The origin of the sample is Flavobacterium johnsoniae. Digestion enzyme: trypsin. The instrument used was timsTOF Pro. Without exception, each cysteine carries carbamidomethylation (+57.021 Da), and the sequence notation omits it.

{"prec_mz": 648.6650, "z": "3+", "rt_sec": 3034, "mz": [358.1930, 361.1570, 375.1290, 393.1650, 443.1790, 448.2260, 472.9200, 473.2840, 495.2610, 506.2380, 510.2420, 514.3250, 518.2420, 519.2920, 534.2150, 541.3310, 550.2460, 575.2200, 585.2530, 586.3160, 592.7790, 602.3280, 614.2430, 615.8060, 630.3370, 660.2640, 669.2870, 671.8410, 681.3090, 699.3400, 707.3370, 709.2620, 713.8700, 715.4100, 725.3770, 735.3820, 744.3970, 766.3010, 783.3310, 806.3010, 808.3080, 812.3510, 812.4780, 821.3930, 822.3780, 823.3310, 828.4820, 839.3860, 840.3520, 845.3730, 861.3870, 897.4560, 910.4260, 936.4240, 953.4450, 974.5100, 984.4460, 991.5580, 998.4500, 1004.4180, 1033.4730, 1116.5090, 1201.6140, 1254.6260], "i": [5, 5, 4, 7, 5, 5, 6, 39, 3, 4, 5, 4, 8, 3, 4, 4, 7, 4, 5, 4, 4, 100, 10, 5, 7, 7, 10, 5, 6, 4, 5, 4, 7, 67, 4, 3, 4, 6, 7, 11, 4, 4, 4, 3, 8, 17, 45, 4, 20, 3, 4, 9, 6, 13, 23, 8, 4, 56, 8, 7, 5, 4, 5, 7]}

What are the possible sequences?
- LNYDYNGIYLLELNAR | firm, 99%

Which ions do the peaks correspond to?
- y5, 602.3280
- y6, 715.4100
- y8, 991.5580
- y4, 473.2840
- b8, 953.4450
- b7, 840.3520
- b7-NH3, 823.3310
- b5, 669.2870
- b6, 783.3310
- b6-NH3, 766.3010
- b9, 1116.5090

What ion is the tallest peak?
The peak at m/z 602.3280 is assigned to y5, which represents the last 5 residues (ELNAR), charge 1+.

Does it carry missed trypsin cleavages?
It has none.

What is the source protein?
TonB-linked outer membrane protein, SusC/RagA family (SAMN05444388_102376, A0A1M5J463), residues 624 to 639; the same sequence is also encoded elsewhere (other genes: 1).